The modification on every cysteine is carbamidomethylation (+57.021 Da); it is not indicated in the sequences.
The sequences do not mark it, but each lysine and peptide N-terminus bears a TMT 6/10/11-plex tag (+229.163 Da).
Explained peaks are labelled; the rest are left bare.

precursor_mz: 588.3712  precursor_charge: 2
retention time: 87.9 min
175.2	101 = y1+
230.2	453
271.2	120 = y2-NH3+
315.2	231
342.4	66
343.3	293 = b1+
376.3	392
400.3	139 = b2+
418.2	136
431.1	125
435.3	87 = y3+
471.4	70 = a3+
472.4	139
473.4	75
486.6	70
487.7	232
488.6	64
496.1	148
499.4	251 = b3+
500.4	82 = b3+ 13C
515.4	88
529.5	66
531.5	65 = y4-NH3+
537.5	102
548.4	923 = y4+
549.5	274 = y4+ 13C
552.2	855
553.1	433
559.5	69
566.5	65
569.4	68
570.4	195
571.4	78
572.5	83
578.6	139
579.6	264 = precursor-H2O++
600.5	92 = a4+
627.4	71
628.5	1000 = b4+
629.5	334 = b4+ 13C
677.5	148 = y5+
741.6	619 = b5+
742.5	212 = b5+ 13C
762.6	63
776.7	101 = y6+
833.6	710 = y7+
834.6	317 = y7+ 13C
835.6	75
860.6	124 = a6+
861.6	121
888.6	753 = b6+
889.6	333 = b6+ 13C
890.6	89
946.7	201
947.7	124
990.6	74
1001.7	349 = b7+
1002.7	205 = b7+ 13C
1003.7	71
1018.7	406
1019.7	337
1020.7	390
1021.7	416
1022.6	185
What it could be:
* LGVELFLR, high
Mods: only the fixed ones
Elemental formula: C53[13C]4H95N12[15N]O13
Calculated mass: 1174.7277 Da
Error: +0.1 ppm
Explained intensity: 53%
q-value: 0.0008
From protein: Peptidase M20D, amidohydrolase (Synpcc7942_0256, Q31RN1)
Residues: 394-401
Specificity: one end was not made by the enzyme

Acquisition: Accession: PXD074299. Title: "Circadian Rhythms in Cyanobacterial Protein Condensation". The sample comes from Synechococcus elongatus PCC 7942 = FACHB-805. Conditions of this sample: strain: PCC 7942; time: dusk; extract: insoluble pellet fraction. The enzyme used for digestion was trypsin. Acquired on Orbitrap Fusion Lumos with CID. Fragment m/z values are accurate only to about 0.5.